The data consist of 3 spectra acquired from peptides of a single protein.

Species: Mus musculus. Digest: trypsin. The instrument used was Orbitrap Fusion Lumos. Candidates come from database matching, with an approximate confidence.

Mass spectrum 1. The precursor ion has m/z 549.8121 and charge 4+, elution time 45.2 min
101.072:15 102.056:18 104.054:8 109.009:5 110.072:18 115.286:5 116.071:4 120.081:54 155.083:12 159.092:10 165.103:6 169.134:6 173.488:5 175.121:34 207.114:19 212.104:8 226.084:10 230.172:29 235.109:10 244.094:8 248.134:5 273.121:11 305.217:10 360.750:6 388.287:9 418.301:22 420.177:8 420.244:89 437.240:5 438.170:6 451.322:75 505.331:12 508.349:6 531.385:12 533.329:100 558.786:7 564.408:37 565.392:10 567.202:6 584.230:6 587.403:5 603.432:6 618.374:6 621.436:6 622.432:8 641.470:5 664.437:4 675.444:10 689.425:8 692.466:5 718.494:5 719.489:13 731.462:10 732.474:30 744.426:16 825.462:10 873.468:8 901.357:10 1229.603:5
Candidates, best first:
1) [+304.2071]-DIPNENELQFQIK[+304.2071], probability 99%
Peaks accounted for:
101.072 → Imm-Q
102.056 → Imm-E
120.081 → Imm-F
212.104 → internal PN
226.084 → internal NE-H2O
244.094 → internal NE
305.217 → cleaved tag
420.244 → b1
451.322 → y1
505.331 → a2
533.329 → b2
564.408 → y2
675.444 → y3-NH3
692.466 → y3
744.426 → b4
873.468 → b5

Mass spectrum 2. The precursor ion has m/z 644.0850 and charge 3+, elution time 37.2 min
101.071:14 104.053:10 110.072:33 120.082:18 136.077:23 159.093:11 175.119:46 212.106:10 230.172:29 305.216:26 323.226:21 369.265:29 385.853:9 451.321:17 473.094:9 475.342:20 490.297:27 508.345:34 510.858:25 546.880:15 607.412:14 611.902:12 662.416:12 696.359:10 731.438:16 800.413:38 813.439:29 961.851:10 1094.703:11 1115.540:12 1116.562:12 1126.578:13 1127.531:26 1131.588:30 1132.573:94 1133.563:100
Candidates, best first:
1) [+304.2071]-K[+304.2071]VIAAMTVGK[+304.2071], probability 99%
Peaks accounted for:
104.053 → Imm-M
305.216 → cleaved tag
369.265 → b1++
451.321 → y1
475.342 → b3++
508.345 → y2
510.858 → b4++
607.412 → y3
611.902 → b6++
662.416 → b7++

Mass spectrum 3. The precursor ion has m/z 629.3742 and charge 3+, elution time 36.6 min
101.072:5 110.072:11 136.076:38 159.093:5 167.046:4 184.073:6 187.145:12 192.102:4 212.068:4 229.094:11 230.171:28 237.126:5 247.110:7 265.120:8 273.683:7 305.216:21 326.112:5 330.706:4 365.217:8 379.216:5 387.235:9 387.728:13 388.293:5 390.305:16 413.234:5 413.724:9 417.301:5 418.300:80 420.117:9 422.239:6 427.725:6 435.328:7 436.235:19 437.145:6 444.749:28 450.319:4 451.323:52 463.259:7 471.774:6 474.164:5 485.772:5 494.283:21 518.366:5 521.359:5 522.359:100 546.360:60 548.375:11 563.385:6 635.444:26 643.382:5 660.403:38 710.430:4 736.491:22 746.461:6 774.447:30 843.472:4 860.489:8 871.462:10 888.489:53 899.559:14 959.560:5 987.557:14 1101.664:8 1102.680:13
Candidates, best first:
1) [+304.2071]-LQNNNVYTIAK[+304.2071], probability 99%
Peaks accounted for:
101.072 → Imm-Q
136.076 → Imm-Y
229.094 → internal NN
237.126 → internal YT-CO
247.110 → internal YT-H2O
265.120 → internal YT
305.216 → cleaved tag
390.305 → a1
418.300 → b1
451.323 → y1
518.366 → a2
522.359 → y2
546.360 → b2
635.444 → y3
643.382 → b3-NH3
660.403 → b3
736.491 → y4
774.447 → b4
860.489 → a5
871.462 → b5-NH3
888.489 → b5
899.559 → y5
959.560 → a6
987.557 → b6

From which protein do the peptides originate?
AP-2 complex subunit beta (Ap2b1, Q9DBG3).

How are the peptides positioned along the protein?
KVIAAMTVGK (36-45), DIPNENELQFQIK (843-855), LQNNNVYTIAK (868-878).

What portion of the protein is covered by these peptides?
Out of 937 residues, 34; that is 4%.